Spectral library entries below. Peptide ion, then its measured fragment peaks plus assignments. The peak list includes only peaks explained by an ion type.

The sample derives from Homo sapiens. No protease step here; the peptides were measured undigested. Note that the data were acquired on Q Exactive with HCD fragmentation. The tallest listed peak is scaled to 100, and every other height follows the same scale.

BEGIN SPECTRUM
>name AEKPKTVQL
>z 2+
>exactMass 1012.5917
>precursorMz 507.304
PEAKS
72.082,45 [imm V]
74.061,25 [imm T]
84.045,13 [imm E-H2O]
84.081,24 [imm K-NH3]
86.097,54 [imm L/I]
101.072,17 [imm Q]
102.055,14 [imm E]
132.102,25 [y1]
173.092,75 [a2]
201.087,47 [b2]
242.150,22 [y2-H2O]
243.134,24 [y2-NH3]
260.162,15 [y2]
329.181,7 [b3]
398.752,7 [y7-NH3(2+)]
407.263,21 [y7(2+)]
426.274,12 [int(PKTV)]
441.756,14 [b8(2+)]
498.793,14 [precursor-NH3(2+)]
554.327,17 [b5]
668.400,12 [y6-NH3]
685.424,100 [y6]
754.445,19 [b7]
813.521,26 [y7]
END SPECTRUM
Estimated probability: 99%

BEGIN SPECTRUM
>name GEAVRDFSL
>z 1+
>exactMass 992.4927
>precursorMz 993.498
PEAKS
72.082,26 [imm V]
86.097,61 [imm L/I]
120.081,28 [imm F]
258.109,23 [b3]
513.278,37 [b5]
611.278,19 [b6-NH3]
620.301,25 [y5-NH3]
628.304,48 [b6]
758.334,23 [b7-NH3]
807.437,100 [y7]
975.482,56 [precursor-H2O]
976.478,62 [precursor-NH3]
END SPECTRUM
Estimated probability: 99%

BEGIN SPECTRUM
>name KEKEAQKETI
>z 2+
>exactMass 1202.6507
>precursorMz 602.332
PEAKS
84.045,13 [imm E-H2O]
84.081,100 [imm K-NH3]
86.097,28 [imm L/I]
102.056,10 [imm E]
132.102,16 [y1]
233.149,62 [y2]
240.134,51 [b2-H2O]
258.145,29 [b2]
386.243,11 [b3]
421.743,10 [b7(2+)]
473.769,11 [y8(2+)]
477.256,13 [b8-H2O(2+)]
477.753,14 [b8-NH3(2+)]
486.260,51 [b8(2+)]
515.283,10 [b4]
527.778,16 [b9-H2O(2+)]
536.784,87 [b9(2+)]
538.284,12 [y9(2+)]
593.333,55 [precursor-H2O(2+)]
593.825,70 [precursor-NH3(2+)]
714.376,36 [b6]
818.430,9 [y7]
842.472,28 [b7]
946.527,34 [y8]
953.504,14 [b8-H2O]
971.516,31 [b8]
1075.564,16 [y9]
END SPECTRUM
Estimated probability: 99%

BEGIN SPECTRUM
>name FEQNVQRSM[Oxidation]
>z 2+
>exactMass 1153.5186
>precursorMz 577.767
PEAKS
84.045,25 [imm E-H2O]
101.071,43 [imm Q]
102.055,17 [imm E]
120.081,100 [imm F]
166.053,20 [y1]
249.123,78 [a2]
253.086,24 [y2]
277.118,46 [b2]
405.177,17 [b3]
409.186,41 [y3]
430.708,33 [y7-H2O(2+)]
431.199,12 [y7-NH3(2+)]
473.248,29 [y4-CH4SO]
519.224,14 [b4]
537.246,85 [y4]
636.307,33 [y5]
686.357,16 [y6-CH4SO]
750.356,57 [y6]
814.418,22 [y7-CH4SO]
861.392,17 [y7-NH3]
878.416,51 [y7]
END SPECTRUM
Estimated probability: 99%

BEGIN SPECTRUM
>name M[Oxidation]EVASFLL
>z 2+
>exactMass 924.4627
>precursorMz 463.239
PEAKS
72.082,12 [imm V]
84.045,2 [imm E-H2O]
86.097,100 [imm L/I]
102.056,2 [imm E]
120.081,21 [imm F]
132.102,32 [y1]
245.186,5 [y2]
277.085,5 [b2]
376.153,8 [b3]
447.190,5 [b4]
516.209,4 [b5-H2O]
534.223,3 [b5]
663.279,4 [b6-H2O]
END SPECTRUM
Estimated probability: 99%